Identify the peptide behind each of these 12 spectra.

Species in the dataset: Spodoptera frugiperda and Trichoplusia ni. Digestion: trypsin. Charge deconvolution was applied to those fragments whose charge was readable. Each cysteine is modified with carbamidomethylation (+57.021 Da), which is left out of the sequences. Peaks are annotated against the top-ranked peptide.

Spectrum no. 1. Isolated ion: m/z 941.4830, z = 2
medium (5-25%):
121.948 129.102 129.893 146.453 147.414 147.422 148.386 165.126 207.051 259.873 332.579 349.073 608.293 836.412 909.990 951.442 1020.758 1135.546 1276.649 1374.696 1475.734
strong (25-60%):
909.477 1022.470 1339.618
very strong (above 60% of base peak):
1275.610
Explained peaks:
608.293 y6
836.412 y8 +EV
951.442 y9 +D
1022.470 y10 +A
1135.546 y11 +I
1339.618 y13 +GM(ox)
1275.610 y13-CH4SO
1475.734 y15-CH4SO
909.477 prec-CH4SO++
Best hit: KLTTVGM(ox)IADEVTGTSSR
Posterior probability: 0.90
Elemental formula: C77H136N22O30S | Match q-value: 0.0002 | Stretches of unproven order: K1-V5, G6-M7, E11-V12, T13-R18

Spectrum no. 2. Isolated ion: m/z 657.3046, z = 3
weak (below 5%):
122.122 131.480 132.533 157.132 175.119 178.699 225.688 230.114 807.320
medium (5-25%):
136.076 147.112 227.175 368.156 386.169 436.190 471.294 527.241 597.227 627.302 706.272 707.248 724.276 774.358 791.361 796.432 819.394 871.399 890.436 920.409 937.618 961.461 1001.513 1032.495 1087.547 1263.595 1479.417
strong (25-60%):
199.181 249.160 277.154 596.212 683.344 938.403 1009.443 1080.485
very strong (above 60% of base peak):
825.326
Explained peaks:
147.112 y1 +K
436.190 y3 +CE
596.212 y4 +C
724.276 y5 +Q
825.326 y6 +T
938.403 y7 +L
1009.443 y8 +A
1080.485 y9 +A
277.154 b2 +YL
791.361 b8
890.436 b9 +V
961.461 b10 +A
1032.495 b11 +A
706.272 y5-H2O
707.248 y5-NH3
807.320 y6-H2O
920.409 y7-H2O
774.358 y15-NH3++
249.160 a2
230.114 internal-TQ
386.169 internal-PGSGS
136.076 imm(Y)
Best hit: YLEPGSGSVAALTQCCEK
Posterior probability: 0.99
Elemental formula: C82H132N22O30S2 | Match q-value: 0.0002 | Stretches of unproven order: Y1-L2, E3-S8, C16-E17

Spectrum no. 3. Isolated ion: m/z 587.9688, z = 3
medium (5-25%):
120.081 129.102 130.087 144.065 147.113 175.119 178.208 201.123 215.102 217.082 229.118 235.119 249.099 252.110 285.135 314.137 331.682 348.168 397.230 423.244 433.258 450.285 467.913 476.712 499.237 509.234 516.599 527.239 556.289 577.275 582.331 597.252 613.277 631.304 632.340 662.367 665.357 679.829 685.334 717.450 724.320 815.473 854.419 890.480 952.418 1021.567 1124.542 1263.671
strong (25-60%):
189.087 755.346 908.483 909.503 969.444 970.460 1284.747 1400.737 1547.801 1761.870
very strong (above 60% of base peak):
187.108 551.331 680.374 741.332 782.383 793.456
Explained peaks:
147.113 y1 +K
450.285 y3 +FR
551.331 y4 +T
680.374 y5 +E
793.456 y6 +L
397.230 y6++
908.483 y7 +D
1021.567 y8 +L
1263.671 y10 +NQ
632.340 y10++
1400.737 y11 +H
1547.801 y12 +F
215.102 b2 +DV
499.237 b4 +FH
613.277 b5 +N
741.332 b6 +Q
854.419 b7 +L
969.444 b8 +D
129.102 y1-H2O
130.087 y1-NH3
433.258 y3-NH3
662.367 y5-H2O
331.682 y5-H2O++
890.480 y7-H2O
952.418 b8-NH3
476.712 b8-NH3++
187.108 a2
201.123 internal-LD-CO
229.118 internal-LD
252.110 internal-HN
285.135 internal-FH
527.239 internal-FHNQ
120.081 imm(F)
Best hit: DVFHNQLDLETFRK
Posterior probability: 0.99
Elemental formula: C79H120N22O24 | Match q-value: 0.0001 | Stretches of unproven order: D1-V2, F12-R13

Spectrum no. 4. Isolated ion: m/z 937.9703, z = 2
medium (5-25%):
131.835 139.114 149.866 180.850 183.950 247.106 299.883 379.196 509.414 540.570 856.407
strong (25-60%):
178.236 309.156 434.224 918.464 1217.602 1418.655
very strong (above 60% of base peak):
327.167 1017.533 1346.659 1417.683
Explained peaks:
434.224 y4
918.464 y8
1017.533 y9 +V
1217.602 y11 +EA
1346.659 y12 +E
1417.683 y13 +A
327.167 b4-H2O
Best hit: AATTIAEEAVDQLQASEK
Posterior probability: 0.90
Elemental formula: C78H131N21O32 | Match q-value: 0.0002 | Stretches of unproven order: A1-I5, E8-A9, D11-Q14, A15-K18

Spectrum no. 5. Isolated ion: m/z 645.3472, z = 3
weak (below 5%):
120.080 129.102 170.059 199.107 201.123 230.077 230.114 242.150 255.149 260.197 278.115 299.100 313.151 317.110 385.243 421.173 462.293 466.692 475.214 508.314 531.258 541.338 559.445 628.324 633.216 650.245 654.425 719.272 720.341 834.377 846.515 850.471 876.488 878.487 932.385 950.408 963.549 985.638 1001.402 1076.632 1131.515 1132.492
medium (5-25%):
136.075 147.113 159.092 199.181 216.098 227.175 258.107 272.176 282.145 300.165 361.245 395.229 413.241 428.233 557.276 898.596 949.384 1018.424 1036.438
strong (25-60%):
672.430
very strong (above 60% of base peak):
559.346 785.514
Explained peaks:
147.113 y1 +K
260.197 y2 +L
361.245 y3 +T
462.293 y4 +T
559.346 y5 +P
672.430 y6 +L
785.514 y7 +L
898.596 y8 +I
985.638 y9 +S
428.233 b3 +WIQ
557.276 b4 +E
720.341 b5 +Y
834.377 b6 +N
1036.438 b8 +DS
129.102 y1-H2O
541.338 y5-H2O
654.425 y6-H2O
932.385 b7-NH3
1018.424 b8-H2O
1131.515 b9-H2O
1132.492 b9-NH3
272.176 a2
199.107 internal-PT
199.181 internal-IL-CO
201.123 internal-SI
227.175 internal-IL
230.077 internal-ND
230.114 internal-QE-CO
242.150 internal-IQ
258.107 internal-QE
278.115 internal-YN
299.100 internal-NDS-H2O
317.110 internal-NDS
413.241 internal-LPTT
421.173 internal-QEY
136.075 imm(Y)
159.092 imm(W)
Best hit: WIQEYNDSILLPTTLK
Posterior probability: 0.99
Elemental formula: C90H140N20O27 | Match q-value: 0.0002 | Stretches of unproven order: W1-Q3

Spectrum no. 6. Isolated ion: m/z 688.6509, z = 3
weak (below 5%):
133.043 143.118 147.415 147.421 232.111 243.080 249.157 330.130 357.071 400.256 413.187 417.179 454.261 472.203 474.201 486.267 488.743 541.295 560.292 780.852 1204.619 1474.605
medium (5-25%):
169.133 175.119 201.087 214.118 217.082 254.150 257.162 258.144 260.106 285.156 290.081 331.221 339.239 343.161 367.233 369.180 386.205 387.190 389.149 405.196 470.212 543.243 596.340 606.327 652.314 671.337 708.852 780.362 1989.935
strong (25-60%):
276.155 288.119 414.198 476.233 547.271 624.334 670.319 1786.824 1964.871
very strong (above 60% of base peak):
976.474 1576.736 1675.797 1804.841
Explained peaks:
175.119 y1 +R
331.221 y2 +R
560.292 y4 +ND
708.852 y12++
1576.736 y13 +C
1675.797 y14 +V
1804.841 y15 +E
1964.871 y16 +C
260.106 b2 +VC
389.149 b3 +E
780.362 y13-NH3++
1786.824 y15-H2O
232.111 a2
133.043 imm(C(cam))
Best hit: VCEVCSAYLGIHDNDRR
Posterior probability: 0.99
Elemental formula: C84H134N28O29S2 | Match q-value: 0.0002 | Stretches of unproven order: S6-D13, N14-D15

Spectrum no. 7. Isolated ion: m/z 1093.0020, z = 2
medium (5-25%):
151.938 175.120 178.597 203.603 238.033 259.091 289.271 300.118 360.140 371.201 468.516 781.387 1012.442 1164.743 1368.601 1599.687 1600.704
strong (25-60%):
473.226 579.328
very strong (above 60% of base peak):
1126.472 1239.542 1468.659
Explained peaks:
175.120 y1 +R
579.328 y5
781.387 y7 +SD
1126.472 y10 +DDD
1239.542 y11 +L
1468.659 y13 +TQ
1599.687 y14 +M
473.226 b4
259.091 internal-EE
360.140 internal-TEE
Best hit: LTEELMTQLDDDSDGYLAR
Posterior probability: 0.90
Elemental formula: C91H145N23O37S | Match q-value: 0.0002 | Stretches of unproven order: L1-E4, T7-Q8, S13-D14, G15-A18

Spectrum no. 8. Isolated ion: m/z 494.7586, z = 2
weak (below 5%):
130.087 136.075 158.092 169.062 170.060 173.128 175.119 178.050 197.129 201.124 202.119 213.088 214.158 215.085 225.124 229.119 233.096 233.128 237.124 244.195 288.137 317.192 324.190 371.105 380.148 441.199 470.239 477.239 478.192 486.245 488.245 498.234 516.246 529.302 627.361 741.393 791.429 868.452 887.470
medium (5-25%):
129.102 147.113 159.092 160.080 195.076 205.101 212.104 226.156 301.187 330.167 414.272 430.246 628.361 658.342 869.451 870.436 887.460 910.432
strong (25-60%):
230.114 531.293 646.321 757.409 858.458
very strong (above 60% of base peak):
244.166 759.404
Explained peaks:
147.113 y1 +K
244.166 y2 +P
430.246 y3 +W
531.293 y4 +T
646.321 y5 +D
759.404 y6 +L
887.460 y7 +Q
230.114 b2 +TQ
129.102 y1-H2O
130.087 y1-NH3
226.156 y2-H2O
741.393 y6-H2O
869.451 y7-H2O
870.436 y7-NH3
212.104 b2-H2O
213.088 b2-NH3
441.199 b4-NH3
202.119 a2
486.245 prec-NH3++
201.124 internal-LD-CO
229.119 internal-LD
330.167 internal-LDT
516.246 internal-LDTW
159.092 imm(W)
Best hit: TQLDTWPK
Posterior probability: 0.99
Elemental formula: C45H69N11O14 | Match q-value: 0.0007 | Stretches of unproven order: none

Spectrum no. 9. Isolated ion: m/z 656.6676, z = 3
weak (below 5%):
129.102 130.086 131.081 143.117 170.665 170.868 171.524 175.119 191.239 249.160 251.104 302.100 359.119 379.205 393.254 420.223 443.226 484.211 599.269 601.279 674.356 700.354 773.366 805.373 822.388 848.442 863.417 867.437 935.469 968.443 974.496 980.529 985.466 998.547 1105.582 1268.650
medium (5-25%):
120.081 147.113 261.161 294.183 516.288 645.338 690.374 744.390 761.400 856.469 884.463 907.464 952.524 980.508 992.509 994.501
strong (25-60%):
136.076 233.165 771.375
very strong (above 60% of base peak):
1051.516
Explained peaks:
147.113 y1 +K
690.374 y7
848.442 y9 +SA
935.469 y10 +S
992.509 y11 +G
1105.582 y12 +I
1268.650 y13 +Y
601.279 b6
700.354 b7 +V
863.417 b8 +Y
129.102 y1-H2O
130.086 y1-NH3
744.390 y8-NH3
974.496 y11-H2O
302.100 internal-DEG
136.076 imm(Y)
Best hit: VDEGSLVYIGSSAGTNVATK
Posterior probability: 0.90
Elemental formula: C84H138N22O32 | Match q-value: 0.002 | Stretches of unproven order: V1-L6, S12-A13, G14-T19

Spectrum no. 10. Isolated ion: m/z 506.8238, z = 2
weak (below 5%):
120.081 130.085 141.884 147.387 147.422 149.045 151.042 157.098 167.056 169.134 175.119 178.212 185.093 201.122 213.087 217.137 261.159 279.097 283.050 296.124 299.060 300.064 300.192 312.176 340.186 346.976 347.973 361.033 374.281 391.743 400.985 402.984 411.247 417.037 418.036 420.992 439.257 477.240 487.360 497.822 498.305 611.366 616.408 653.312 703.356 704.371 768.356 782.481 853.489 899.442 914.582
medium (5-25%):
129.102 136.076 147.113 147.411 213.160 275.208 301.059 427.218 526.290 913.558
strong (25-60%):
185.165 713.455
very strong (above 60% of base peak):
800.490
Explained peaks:
147.113 y1 +K
275.208 y2 +K
374.281 y3 +V
487.360 y4 +L
616.408 y5 +E
713.455 y6 +P
800.490 y7 +S
913.558 y8 +L
213.160 b2 +VL
300.192 b3 +S
526.290 b5 +PE
129.102 y1-H2O
130.085 y1-NH3
782.481 y7-H2O
391.743 y7-H2O++
185.165 a2
497.822 prec-H2O++
498.305 prec-NH3++
157.098 internal-SP-CO
185.093 internal-SP
201.122 internal-LS
340.186 internal-PEL
427.218 internal-LSPE
439.257 internal-PELV
Best hit: VLSPELVKK
Posterior probability: 0.99
Elemental formula: C47H85N11O13 | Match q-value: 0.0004 | Stretches of unproven order: none

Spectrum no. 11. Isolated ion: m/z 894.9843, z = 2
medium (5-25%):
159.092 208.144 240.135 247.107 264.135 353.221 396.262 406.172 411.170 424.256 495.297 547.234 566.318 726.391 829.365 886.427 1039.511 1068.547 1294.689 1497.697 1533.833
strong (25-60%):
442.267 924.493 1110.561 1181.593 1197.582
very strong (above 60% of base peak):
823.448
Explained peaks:
726.391 y7
823.448 y8 +P
924.493 y9 +T
1039.511 y10 +D
1110.561 y11 +A
1181.593 y12 +A
1294.689 y13 +L
353.221 b4
424.256 b5 +A
495.297 b6 +A
396.262 a5
240.135 internal-PAA
Best hit: AALPAALAADTPPPAATNR
Posterior probability: 0.98
Elemental formula: C78H129N23O25 | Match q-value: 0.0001 | Stretches of unproven order: A1-P4, P13-R19

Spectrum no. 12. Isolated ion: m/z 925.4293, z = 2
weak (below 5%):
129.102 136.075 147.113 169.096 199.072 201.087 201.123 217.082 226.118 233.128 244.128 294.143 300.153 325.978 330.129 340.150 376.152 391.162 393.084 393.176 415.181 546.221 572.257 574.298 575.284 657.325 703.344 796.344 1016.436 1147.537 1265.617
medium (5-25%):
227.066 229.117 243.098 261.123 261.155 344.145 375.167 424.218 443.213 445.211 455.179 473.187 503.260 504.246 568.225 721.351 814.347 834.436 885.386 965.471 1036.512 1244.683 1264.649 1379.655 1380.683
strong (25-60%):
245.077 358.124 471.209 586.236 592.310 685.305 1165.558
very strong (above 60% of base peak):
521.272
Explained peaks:
147.113 y1 +K
261.155 y2 +N
424.218 y3 +Y
521.272 y4 +P
592.310 y5 +A
721.351 y6 +E
834.436 y7 +L
965.471 y8 +M
1036.512 y9 +A
1165.558 y10 +E
1379.655 y12 +DV
243.098 b2 +(ac)-AE
358.124 b3 +D
471.209 b4 +L
586.236 b5 +D
685.305 b6 +V
814.347 b7 +E
885.386 b8 +A
1016.436 b9 +M
129.102 y1-H2O
244.128 y2-NH3
503.260 y4-H2O
504.246 y4-NH3
575.284 y5-NH3
703.344 y6-H2O
1147.537 y10-H2O
568.225 b5-H2O
796.344 b7-H2O
330.129 a3
443.213 a4
169.096 internal-AP
201.087 internal-EA
201.123 internal-DL-CO
217.082 internal-ED-CO
227.066 internal-ED-H2O
229.117 internal-DL
233.128 internal-PY-CO
245.077 internal-ED
261.123 internal-PY
300.153 internal-VEA
344.145 internal-DLD
375.167 internal-PYN
415.181 internal-DVEA
445.211 internal-EAML
473.187 internal-EDLD
136.075 imm(Y)
Best hit: (ac)-AEDLDVEAMLEAPYNK
Posterior probability: 0.99
Elemental formula: C80H124N18O30S | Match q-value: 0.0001 | Stretches of unproven order: A1-E2